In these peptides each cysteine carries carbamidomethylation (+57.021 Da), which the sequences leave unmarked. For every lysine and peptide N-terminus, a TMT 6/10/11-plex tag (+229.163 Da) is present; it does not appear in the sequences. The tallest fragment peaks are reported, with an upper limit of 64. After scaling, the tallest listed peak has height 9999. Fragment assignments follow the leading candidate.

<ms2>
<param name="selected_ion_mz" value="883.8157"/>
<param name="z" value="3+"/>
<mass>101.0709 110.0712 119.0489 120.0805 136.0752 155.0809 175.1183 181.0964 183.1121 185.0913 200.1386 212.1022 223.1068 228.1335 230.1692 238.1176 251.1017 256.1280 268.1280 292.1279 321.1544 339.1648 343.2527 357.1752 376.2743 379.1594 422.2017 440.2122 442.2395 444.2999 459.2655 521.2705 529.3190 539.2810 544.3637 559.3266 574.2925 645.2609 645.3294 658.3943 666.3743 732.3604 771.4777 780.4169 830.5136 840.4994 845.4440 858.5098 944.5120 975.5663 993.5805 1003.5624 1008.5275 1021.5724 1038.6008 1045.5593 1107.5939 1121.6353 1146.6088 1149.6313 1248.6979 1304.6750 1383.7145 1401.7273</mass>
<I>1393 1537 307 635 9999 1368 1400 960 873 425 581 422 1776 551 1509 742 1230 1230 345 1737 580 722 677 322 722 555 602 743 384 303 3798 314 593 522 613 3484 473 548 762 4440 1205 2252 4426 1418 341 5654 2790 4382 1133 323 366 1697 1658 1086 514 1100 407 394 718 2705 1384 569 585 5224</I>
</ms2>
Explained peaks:
175.1183 y1
459.2655 y4
574.2925 y5
645.3294 y6
732.3604 y7
845.4440 y8
944.5120 y9
1045.5593 y10
1146.6088 y11
1304.6750 y13
1401.7273 y14
343.2527 b1
444.2999 b2
559.3266 b3
658.3943 b4
771.4777 b5
858.5098 b6
1021.5724 b7
1149.6313 b8
1248.6979 b9
442.2395 y4-NH3
1383.7145 y14-H2O
840.4994 b6-H2O
1003.5624 b7-H2O
830.5136 a6
993.5805 a7
1121.6353 a8
155.0809 internal PG
200.1386 internal QV-CO
223.1068 internal SY-CO
228.1335 internal QV
238.1176 internal PGT-H2O
251.1017 internal SY
256.1280 internal PGT
292.1279 internal YQ
357.1752 internal PGTT
379.1594 internal SYQ
101.0709 Q immonium
136.0752 Y immonium
230.1692 whole tag
Plausible peptides:
1. LTDVLSYQVPGTTTVLSADNGIR, probability 99%
Elemental formula: C113[13C]4H194N29[15N]O39
Calculated monoisotopic mass: 2648.4224 Da
Matched intensity: 82%
Bonds covered: 19 of 22

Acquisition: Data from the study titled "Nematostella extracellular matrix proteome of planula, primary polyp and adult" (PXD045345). The sample was obtained from Nematostella vectensis. Recorded for this sample: material: decellularized mesoglea (extracellular matrix). Digestion enzyme: trypsin. Spectra were acquired on Q Exactive.